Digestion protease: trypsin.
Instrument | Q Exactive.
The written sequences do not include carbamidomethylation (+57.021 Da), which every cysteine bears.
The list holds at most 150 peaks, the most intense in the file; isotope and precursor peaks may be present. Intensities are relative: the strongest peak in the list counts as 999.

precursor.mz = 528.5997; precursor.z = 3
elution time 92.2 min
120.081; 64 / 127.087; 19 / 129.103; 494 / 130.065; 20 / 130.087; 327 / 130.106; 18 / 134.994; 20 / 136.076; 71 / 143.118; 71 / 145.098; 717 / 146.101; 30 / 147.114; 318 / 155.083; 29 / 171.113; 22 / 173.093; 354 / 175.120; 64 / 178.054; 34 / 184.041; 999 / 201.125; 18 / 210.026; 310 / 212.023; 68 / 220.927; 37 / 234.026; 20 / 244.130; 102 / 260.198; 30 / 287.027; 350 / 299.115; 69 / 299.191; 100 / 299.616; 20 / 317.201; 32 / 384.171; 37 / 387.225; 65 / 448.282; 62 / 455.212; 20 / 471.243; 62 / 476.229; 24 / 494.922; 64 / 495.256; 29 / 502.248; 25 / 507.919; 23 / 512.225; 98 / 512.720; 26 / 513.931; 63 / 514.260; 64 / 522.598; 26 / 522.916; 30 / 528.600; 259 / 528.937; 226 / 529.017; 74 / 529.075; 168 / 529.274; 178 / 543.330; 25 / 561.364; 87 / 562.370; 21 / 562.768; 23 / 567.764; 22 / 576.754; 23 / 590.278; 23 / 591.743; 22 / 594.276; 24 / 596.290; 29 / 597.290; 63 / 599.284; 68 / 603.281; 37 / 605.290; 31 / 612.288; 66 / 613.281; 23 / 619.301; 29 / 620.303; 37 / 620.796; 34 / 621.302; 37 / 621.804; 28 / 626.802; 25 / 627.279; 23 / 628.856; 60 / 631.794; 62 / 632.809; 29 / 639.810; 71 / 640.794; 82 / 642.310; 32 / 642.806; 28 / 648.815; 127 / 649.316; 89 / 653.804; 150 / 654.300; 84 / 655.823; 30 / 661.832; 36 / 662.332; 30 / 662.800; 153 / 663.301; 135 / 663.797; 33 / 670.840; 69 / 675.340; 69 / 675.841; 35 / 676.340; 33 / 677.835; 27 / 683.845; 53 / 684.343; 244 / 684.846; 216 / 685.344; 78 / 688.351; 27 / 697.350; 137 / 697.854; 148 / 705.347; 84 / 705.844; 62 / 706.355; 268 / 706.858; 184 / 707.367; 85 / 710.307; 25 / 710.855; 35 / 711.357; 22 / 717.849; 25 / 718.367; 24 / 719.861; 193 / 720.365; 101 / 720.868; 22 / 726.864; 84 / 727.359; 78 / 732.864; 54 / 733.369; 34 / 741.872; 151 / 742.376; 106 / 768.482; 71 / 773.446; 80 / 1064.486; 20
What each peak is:
147.114,y1
260.198,y2
448.282,y4
561.364,y5
773.446,y7
387.225,y7(2+)
670.840,y12(2+)
706.355,y13(2+)
471.243,y13(3+)
741.872,y14(2+)
494.922,y14(3+)
173.093,b2
244.130,b3
710.307,b7
129.103,y1-H2O
130.087,y1-NH3
661.832,y12-H2O(2+)
697.350,y13-H2O(2+)
732.864,y14-H2O(2+)
155.083,b2-H2O
145.098,a2
522.598,parent-H2O(3+)
528.600,parent(3+)
130.106,y1-H2O 13C
146.101,a2 13C
495.256,y14(3+) 13C
528.937,parent(3+) 13C
529.274,parent(3+) 13C2
562.370,y5 13C
662.332,y12-H2O(2+) 13C
697.854,y13-H2O(2+) 13C
706.858,y13(2+) 13C
733.369,y14-H2O(2+) 13C
742.376,y14(2+) 13C
Candidates:
  TAAVSELTPDLSTIK + a calcium ion in place of two protons (+37.947 Da) (site open) (0.90)
Measured neutral mass: 1582.777 Da